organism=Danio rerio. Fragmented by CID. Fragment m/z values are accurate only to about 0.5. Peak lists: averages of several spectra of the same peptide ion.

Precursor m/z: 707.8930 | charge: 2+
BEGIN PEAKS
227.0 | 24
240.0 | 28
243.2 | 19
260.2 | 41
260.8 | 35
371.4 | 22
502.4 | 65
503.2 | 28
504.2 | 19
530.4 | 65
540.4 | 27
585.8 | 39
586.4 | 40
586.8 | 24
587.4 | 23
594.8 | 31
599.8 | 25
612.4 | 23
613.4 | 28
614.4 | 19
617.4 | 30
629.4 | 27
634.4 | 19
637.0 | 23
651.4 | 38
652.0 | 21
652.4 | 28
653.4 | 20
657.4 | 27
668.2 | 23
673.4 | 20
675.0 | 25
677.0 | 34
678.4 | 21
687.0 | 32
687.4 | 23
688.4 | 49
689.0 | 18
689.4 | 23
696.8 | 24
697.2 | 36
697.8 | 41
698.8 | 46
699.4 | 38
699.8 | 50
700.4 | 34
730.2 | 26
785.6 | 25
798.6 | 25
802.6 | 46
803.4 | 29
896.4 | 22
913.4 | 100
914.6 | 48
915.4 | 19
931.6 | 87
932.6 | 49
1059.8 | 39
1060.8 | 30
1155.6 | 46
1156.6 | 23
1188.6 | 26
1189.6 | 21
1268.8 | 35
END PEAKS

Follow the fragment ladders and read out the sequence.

Neutral precursor mass: 1413.771 Da, from m/z 707.8930 at charge 2+.

Series: y; read from: C-terminus; start: water plus a proton (19.018):
y2 260.2: +241.2 = possibly K/Q + L/I (order not shown)
y4 502.4: +242.2 = possibly E + L/I, or K/Q + N (order not shown)
y5 617.4: +115.0 = D
y6 688.4: +71.0 = A
y7 802.6: +114.2 = N
y8 931.6: +129.0 = E
y9 1059.8: +128.2 = K/Q
y10 1188.6: +128.8 = E
The last y ion falls 226.2 short of MH+, which corresponds to possibly E + P, or L/I + L/I (order not shown)

b fragments, read from the N-terminus, starting with one proton (1.007):
b2 227.0: +226.0 = possibly E + P, or L/I + L/I (order not shown)
b ion 613.4: +386.4 = unidentified residues
b ion 798.6: +185.2 = possibly A + N, or G + K/Q (order not shown)
b ion 913.4: +114.8 = D
b ion 1155.6: +242.2 = possibly E + L/I, or K/Q + N (order not shown)
b ion 1268.8: +113.2 = L/I
Whole peptide (MH+, less water) minus the last b ion: 128.0 = K/Q

Result: <226.0>E(K/Q)ENAD<242.2>L(K/Q), incomplete where a mass is shown. L is written for L/I.

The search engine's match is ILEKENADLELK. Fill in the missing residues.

226.0: IL, 226.168 by calculation
242.2: LE, 242.127 by calculation
Whole peptide: calculated 1413.772 Da, measured 1413.771.

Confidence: confident, 99%
Labelled peaks: [(260.2, "y2+"), (502.4, "y4+"), (617.4, "y5+"), (688.4, "y6+"), (802.6, "y7+"), (931.6, "y8+"), (1059.8, "y9+"), (530.4, "y9++"), (1188.6, "y10+"), (594.8, "y10++"), (651.4, "y11++"), (227.0, "b2+"), (613.4, "b5+"), (798.6, "b7+"), (913.4, "b8+"), (1155.6, "b10+"), (1268.8, "b11+"), (243.2, "y2-NH3+"), (896.4, "b8-NH3+"), (698.8, "p-H2O++"), (699.8, "p-NH3++"), (503.2, "y4+ 13C"), (803.4, "y7+ 13C"), (914.6, "b8+ 13C"), (932.6, "y8+ 13C"), (1060.8, "y9+ 13C"), (1156.6, "b10+ 13C"), (1189.6, "y10+ 13C")]